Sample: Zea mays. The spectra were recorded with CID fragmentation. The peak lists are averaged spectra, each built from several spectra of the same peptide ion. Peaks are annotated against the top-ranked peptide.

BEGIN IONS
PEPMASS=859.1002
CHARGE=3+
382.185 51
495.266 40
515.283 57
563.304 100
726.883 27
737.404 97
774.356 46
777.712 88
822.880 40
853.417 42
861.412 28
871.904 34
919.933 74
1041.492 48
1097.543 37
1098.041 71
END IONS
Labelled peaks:
382.185: b3
495.266: b4
563.304: b10++
737.404: b6
774.356: y14++
777.712: y21+++
822.880: y15++
853.417: prec-NH3+++
919.933: y17++
1097.543: y20++
1098.041: y20++ 13C
Peptide: MLHLNKPPPPPGTAAEQEEEVYK
Certainty: 0.90
Modifications: none
Molecular formula: C115H179N29O36S
Theoretical neutral mass: 2574.2788 Da
Order not shown by the fragments: M1-L2, N5-K6, P11-K23